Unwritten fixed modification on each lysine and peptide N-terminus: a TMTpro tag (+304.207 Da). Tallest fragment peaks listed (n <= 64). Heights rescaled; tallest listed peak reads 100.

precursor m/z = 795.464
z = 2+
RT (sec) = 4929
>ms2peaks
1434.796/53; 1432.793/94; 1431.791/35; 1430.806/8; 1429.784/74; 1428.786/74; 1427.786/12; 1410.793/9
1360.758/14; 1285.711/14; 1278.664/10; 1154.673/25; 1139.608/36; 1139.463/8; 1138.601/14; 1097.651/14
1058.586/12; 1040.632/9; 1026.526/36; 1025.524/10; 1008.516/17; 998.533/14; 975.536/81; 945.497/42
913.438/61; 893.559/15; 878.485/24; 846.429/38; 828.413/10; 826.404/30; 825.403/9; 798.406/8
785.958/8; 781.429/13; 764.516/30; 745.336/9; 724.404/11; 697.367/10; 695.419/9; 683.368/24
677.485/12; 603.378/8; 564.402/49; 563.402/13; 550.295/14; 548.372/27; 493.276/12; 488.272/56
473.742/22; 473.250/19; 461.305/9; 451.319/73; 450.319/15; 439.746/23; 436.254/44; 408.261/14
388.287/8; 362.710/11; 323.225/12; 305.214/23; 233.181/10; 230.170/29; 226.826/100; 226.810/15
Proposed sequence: MGGFESILK - firm, 99%
Modifications: only the fixed ones
Calculated mass: 1588.9144 Da
Matched intensity: 33%
Cleavages seen: 8 of 8
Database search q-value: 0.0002
Protein's organism: Bdellovibrio bacteriovorus
Stretches of unproven order: none
Explained peaks: 451.32 (y1); 564.40 (y2); 677.49 (y3); 764.52 (y4); 893.56 (y5); 1040.63 (y6); 1097.65 (y7); 1154.67 (y8); 436.25 (b1); 493.28 (b2); 550.30 (b3); 697.37 (b4); 826.40 (b5); 913.44 (b6); 1026.53 (b7); 1139.61 (b8); 1008.52 (b7-H2O); 408.26 (a1); 998.53 (a7); 305.21 (cleaved tag)

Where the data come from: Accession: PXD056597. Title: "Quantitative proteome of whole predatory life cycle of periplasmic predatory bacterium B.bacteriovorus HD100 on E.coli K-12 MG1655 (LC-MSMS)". Sample species: Bdellovibrio bacteriovorus HD100. Sample details: strain: HD100 and K-12 MG1655; material: cell pellet; genotype: wild type; medium: Ca/HEPES buffer. Peptides were generated by digestion with trypsin. For these measurements the instrument was Orbitrap Fusion Lumos.